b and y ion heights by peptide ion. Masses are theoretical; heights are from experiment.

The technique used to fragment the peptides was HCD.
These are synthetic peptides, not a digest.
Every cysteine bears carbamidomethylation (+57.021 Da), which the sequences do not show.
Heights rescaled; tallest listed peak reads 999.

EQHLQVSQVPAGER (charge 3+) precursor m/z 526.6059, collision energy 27
<peaks>
175.119	30 <y1>
198.087	10 <b3^2+>
265.140	380 <y5^2+>
314.674	20 <y6^2+>
361.183	30 <y3>
368.193	30 <b6^2+>
411.709	30 <b7^2+>
432.220	70 <y4>
475.738	90 <b8^2+>
508.251	20 <b4>
525.272	40 <b9^2+>
529.273	999 <y5>
628.341	80 <y6>
636.310	70 <b5>
735.378	80 <b6>
756.400	30 <y7>
822.410	30 <b7>
843.432	10 <y8>
950.469	160 <b8>
1049.537	70 <b9>
</peaks>

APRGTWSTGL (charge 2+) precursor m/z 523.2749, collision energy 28
<peaks>
132.102	360 <y1>
189.123	999 <y2>
290.171	370 <y3>
325.198	40 <b3>
335.177	60 <b6^2+>
377.203	80 <y4>
378.693	30 <b7^2+>
382.220	20 <b4>
429.217	30 <b8^2+>
457.728	80 <b9^2+>
483.267	200 <b5>
487.756	40 <y9^2+>
563.282	20 <y5>
669.347	569 <b6>
756.379	639 <b7>
857.426	679 <b8>
877.453	20 <y8>
914.448	420 <b9>
974.505	20 <y9>
</peaks>

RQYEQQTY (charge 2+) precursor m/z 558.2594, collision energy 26
<peaks>
182.081	509 <y1>
283.129	609 <y2>
285.167	90 <b2>
353.169	180 <b5^2+>
411.187	60 <y3>
417.199	200 <b6^2+>
448.230	140 <b3>
467.723	639 <b7^2+>
577.273	340 <b4>
705.331	500 <b5>
833.390	999 <b6>
934.438	539 <b7>
</peaks>

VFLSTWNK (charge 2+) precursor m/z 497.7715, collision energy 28
<peaks>
147.113	20 <y1>
247.144	500 <b2>
261.156	120 <y2>
360.228	30 <b3>
374.703	10 <y6^2+>
447.235	90 <y3>
448.237	30 <y7^2+>
548.283	110 <y4>
635.315	500 <y5>
748.399	999 <y6>
895.467	280 <y7>
</peaks>

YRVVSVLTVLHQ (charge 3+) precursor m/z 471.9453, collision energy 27
<peaks>
147.076	370 <y1>
284.135	290 <y2>
299.171	70 <y5^2+>
303.174	40 <b5^2+>
355.713	50 <y6^2+>
397.219	270 <y3>
459.774	50 <b8^2+>
496.288	260 <y4>
518.309	80 <b4>
597.336	839 <y5>
605.341	350 <b5>
704.409	999 <b6>
710.420	250 <y6>
817.493	210 <b7>
918.541	70 <b8>
</peaks>

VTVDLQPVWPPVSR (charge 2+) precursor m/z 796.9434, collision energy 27
<peaks>
201.123	60 <b2>
262.151	30 <y2>
415.219	80 <b4>
458.272	20 <y4>
469.266	20 <y8^2+>
528.303	60 <b5>
533.296	10 <y9^2+>
555.325	440 <y5>
656.361	90 <b6>
741.404	110 <y6>
840.473	30 <y7>
852.483	20 <b8>
937.525	999 <y8>
1038.562	40 <b9>
1065.584	160 <y9>
1178.668	40 <y10>
1293.695	50 <y11>
1392.763	10 <y12>
</peaks>

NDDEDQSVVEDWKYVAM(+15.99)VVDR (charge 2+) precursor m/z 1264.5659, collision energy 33
<peaks>
175.119	999 <y1>
230.077	309 <b2>
290.146	357 <y2>
345.104	333 <b3>
389.214	404 <y3>
474.147	500 <b4>
488.283	428 <y4>
589.174	571 <b5>
635.318	309 <y5>
706.355	975 <y6>
717.232	380 <b6>
804.264	500 <b7>
805.424	714 <y7>
813.403	95 <y13^2+>
903.333	262 <b8>
906.453	214 <y15^2+>
968.487	928 <y8>
970.483	333 <y16^2+>
1002.401	95 <b9>
1027.996	190 <y17^2+>
1092.518	95 <y18^2+>
1096.582	500 <y9>
1150.031	262 <y19^2+>
1246.471	71 <b11>
1282.661	951 <y10>
1397.688	357 <y11>
1526.731	404 <y12>
1625.799	333 <y13>
</peaks>

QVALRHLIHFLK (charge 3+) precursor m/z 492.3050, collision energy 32
<peaks>
147.113	708 <y1>
228.134	83 <b2>
260.197	278 <y2>
272.666	111 <y4^2+>
385.750	55 <y6^2+>
407.265	333 <y3>
454.279	42 <y7^2+>
532.330	55 <y8^2+>
534.825	139 <b9^2+>
544.324	375 <y4>
588.872	97 <y9^2+>
608.359	55 <b10^2+>
624.390	999 <y10^2+>
657.408	250 <y5>
664.901	55 <b11^2+>
673.925	236 <y11^2+>
705.415	83 <b6>
770.492	83 <y6>
818.500	42 <b7>
907.551	55 <y7>
931.584	97 <b8>
</peaks>

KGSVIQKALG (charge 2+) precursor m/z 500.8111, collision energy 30
<peaks>
186.124	126 <b2>
189.123	505 <y2>
260.160	115 <y3>
273.156	69 <b3>
371.235	92 <b7^2+>
372.224	172 <b4>
388.255	241 <y4>
406.753	999 <b8^2+>
463.295	895 <b9^2+>
485.308	241 <b5>
516.314	138 <y5>
613.367	379 <b6>
629.398	126 <y6>
728.466	34 <y7>
741.462	482 <b7>
812.499	402 <b8>
815.499	103 <y8>
872.520	299 <y9>
</peaks>

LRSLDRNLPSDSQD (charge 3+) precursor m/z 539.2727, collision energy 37
<peaks>
134.045	210 <y1>
262.103	10 <y2>
270.192	20 <b2>
357.224	10 <b3>
371.222	40 <b6^2+>
428.243	180 <b7^2+>
484.785	250 <b8^2+>
533.312	20 <b9^2+>
576.828	130 <b10^2+>
585.336	140 <b5>
634.341	999 <b11^2+>
677.857	170 <b12^2+>
741.887	40 <b13^2+>
</peaks>

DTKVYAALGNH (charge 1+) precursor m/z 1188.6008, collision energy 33
<peaks>
156.077	490 <y1>
217.082	30 <b2>
270.120	290 <y2>
327.141	490 <y3>
345.177	220 <b3>
440.225	919 <y4>
444.245	549 <b4>
511.262	999 <y5>
582.299	769 <y6>
607.309	250 <b5>
678.346	290 <b6>
745.363	729 <y7>
749.383	470 <b7>
844.431	330 <y8>
862.467	390 <b8>
919.488	160 <b9>
972.526	90 <y9>
1033.531	190 <b10>
1073.574	110 <y10>
</peaks>

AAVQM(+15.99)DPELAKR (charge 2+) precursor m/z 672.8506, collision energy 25
<peaks>
143.081	50 <b2>
175.119	110 <y1>
242.150	140 <b3>
303.214	60 <y2>
357.219	30 <y6^2+>
370.208	100 <b4>
374.251	100 <y3>
487.335	70 <y4>
488.250	20 <y8^2+>
517.244	80 <b5>
552.279	360 <y9^2+>
601.814	639 <y10^2+>
632.271	450 <b6>
637.332	110 <y11^2+>
713.430	999 <y6>
828.457	220 <y7>
858.366	30 <b8>
971.450	40 <b9>
975.493	290 <y8>
1042.487	40 <b10>
1103.551	170 <y9>
1170.582	30 <b11>
1202.620	20 <y10>
</peaks>